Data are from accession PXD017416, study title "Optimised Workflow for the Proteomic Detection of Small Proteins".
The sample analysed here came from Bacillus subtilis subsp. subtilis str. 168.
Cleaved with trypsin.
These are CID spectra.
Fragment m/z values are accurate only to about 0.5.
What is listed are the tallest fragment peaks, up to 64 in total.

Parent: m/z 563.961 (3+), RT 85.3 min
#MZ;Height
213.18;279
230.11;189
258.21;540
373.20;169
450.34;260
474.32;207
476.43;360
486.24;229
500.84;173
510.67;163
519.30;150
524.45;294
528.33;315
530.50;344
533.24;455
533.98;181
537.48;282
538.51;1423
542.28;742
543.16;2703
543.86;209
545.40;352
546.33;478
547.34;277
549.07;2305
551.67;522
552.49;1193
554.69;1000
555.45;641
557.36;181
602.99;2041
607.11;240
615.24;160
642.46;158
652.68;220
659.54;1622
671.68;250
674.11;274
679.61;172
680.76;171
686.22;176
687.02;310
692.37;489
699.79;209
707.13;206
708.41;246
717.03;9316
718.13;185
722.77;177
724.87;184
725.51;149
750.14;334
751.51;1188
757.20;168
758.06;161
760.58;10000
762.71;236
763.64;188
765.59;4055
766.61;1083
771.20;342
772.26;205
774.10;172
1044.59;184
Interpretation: (+57.02)-LSDIEQRVSESIEK (85%)
Modified residues: carbamidomethylation on the N-terminus; Molecular formula: C70H120N20O28; Intensity explained: 58%; Protein's organism: Bacillus subtilis; Precursor neutral mass: 1688.861 Da; Order not fixed by the main ion series: S11-K14
Marked peaks:
| m/z | ion |
|---|---|
| 450.34 | b7²⁺ |
| 474.32 | y8²⁺ |
| 476.43 | y4 |
| 486.24 | b4 |
| 538.51 | y9²⁺ |
| 543.16 | b9²⁺ |
| 602.99 | y10²⁺ |
| 659.54 | y11²⁺ |
| 692.37 | y6 |
| 717.03 | y12²⁺ |
| 751.51 | y13-H2O²⁺ |
| 760.58 | y13²⁺ |